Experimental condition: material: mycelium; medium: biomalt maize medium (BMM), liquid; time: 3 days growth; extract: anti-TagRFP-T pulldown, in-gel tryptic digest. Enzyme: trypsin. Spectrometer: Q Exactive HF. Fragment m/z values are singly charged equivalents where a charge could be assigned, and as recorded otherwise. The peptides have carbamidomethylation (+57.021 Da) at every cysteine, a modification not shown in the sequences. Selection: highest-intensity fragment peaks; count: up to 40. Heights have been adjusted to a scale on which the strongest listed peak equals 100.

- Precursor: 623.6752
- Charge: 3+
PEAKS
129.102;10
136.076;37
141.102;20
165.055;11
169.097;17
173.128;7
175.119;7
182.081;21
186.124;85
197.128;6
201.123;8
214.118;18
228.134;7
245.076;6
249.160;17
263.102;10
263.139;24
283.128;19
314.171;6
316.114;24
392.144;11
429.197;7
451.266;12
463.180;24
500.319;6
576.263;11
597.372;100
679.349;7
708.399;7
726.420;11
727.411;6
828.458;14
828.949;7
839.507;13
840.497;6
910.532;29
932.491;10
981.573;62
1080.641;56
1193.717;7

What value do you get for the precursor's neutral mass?
1868.004 Da [(m/z − 1.00728) × 3].

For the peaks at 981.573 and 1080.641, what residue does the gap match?
It works out to 99.068, which fits valine (V) (residue mass 99.068).

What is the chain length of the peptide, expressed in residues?
Residue count: 17.

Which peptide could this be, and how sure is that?
NVFDEAIVAALEPPQKK (99%)

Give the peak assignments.
500.319 is y4; 597.372 is y5 +P; 726.420 is y6 +E; 839.507 is y7 +L; 910.532 is y8 +A; 981.573 is y9 +A; 1080.641 is y10 +V; 1193.717 is y11 +I; 828.458 is y15++; 214.118 is b2 +NV; 129.102 is y1-H2O; 708.399 is y6-H2O; 186.124 is a2; 245.076 is int. DE; 263.102 is int. FD; 314.171 is int. EAI; 316.114 is int. DEA; 392.144 is int. FDE; 429.197 is int. DEAI; 451.266 is int. PPQK; 463.180 is int. FDEA

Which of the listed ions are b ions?
b2.

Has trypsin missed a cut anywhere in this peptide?
1 skipped, after K16.

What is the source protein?
Cell division control protein 42 homolog (SMACR_02216, A0A8S8ZPY8), residues 169 to 185.

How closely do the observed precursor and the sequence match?
Theory gives m/z 623.6754; the error is then -0.3 ppm.